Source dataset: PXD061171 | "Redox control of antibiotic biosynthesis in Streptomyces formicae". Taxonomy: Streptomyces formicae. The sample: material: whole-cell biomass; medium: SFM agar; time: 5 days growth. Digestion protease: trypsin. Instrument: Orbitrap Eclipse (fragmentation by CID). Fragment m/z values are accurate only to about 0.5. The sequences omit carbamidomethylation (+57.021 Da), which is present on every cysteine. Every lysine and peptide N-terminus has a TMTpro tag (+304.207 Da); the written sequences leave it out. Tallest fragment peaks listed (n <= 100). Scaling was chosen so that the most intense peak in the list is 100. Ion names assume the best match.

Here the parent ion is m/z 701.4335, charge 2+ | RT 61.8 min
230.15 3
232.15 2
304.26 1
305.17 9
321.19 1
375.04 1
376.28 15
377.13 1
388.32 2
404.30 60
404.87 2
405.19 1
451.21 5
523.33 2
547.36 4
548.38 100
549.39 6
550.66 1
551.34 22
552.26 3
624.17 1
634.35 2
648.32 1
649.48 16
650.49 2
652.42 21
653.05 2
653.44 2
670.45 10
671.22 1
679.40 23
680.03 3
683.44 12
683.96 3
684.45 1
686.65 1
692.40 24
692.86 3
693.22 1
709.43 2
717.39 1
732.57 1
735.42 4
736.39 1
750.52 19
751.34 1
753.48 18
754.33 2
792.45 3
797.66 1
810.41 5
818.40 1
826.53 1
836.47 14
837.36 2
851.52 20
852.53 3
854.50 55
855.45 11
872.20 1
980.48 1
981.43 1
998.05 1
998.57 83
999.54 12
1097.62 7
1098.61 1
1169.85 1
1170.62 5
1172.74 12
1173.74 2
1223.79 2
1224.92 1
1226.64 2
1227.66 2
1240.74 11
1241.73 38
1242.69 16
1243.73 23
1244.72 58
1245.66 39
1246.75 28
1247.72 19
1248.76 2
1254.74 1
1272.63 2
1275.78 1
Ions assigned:
m/z 451.21: y1+
m/z 548.38: y2+
m/z 649.48: y3+
m/z 750.52: y4+
m/z 851.52: y5+
m/z 998.57: y6+
m/z 404.30: b1+
m/z 551.34: b2+
m/z 652.42: b3+
m/z 753.48: b4+
m/z 854.50: b5+
m/z 634.35: b3-H2O+
m/z 735.42: b4-H2O+
m/z 836.47: b5-H2O+
m/z 376.28: a1+
m/z 692.40: precursor-H2O++
m/z 549.39: y2+ isotope
m/z 552.26: b2+ isotope
m/z 650.49: y3+ isotope
m/z 736.39: b4-H2O+ isotope
m/z 751.34: y4+ isotope
m/z 754.33: b4+ isotope
m/z 837.36: b5-H2O+ isotope
m/z 852.53: y5+ isotope
m/z 855.45: b5+ isotope
m/z 999.54: y6+ isotope
Candidate peptides:
* VFTTTPK: 0.99
Calculated mass: 1400.8524 Da
Precursor mass error: +0.0 ppm
Explained intensity: 58%
Bond coverage: 6 of 6
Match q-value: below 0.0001
Protein: Small ribosomal subunit protein uS12 (rpsL, A0A291QE12)
Protein's organism: Streptomyces formicae